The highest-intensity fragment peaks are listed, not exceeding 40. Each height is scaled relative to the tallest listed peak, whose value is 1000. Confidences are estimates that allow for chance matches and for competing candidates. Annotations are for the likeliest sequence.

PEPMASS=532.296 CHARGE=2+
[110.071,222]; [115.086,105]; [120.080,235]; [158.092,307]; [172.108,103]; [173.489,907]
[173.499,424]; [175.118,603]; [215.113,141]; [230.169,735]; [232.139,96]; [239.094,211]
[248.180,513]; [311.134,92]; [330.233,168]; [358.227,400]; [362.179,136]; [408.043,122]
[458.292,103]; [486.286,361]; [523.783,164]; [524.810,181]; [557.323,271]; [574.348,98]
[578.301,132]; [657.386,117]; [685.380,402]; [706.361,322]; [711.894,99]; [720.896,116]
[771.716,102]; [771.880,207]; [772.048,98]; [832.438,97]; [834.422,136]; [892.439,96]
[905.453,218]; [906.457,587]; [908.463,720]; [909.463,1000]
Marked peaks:
230.169  whole tag
175.118  y1
685.380  b4
358.227  b1
486.286  b2
706.361  y6
158.092  y1-17
557.323  b3
120.080  immonium F
330.233  a1
523.783  p-17^2
215.113  y2-17
362.179  y3-17
578.301  y5
657.386  a4
458.292  a2
232.139  y2
Match: [TMT6plex]-QQAQFGR (high)
Modifications: a TMT 6/10/11-plex tag on the N-terminus | Formula: C43[13C]4H75N14[15N]O13 | Calculated monoisotopic mass: 1062.5773 Da | Share of listed intensity explained: 42% | Cleavages seen: 6 of 6 | Order taken from the database: none

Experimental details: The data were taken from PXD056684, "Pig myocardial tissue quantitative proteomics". The biological source of the sample is Sus scrofa domesticus. Experimental condition: strain: Large White; material: myocardial tissue. enzyme=trypsin. Setup: Orbitrap Fusion, HCD.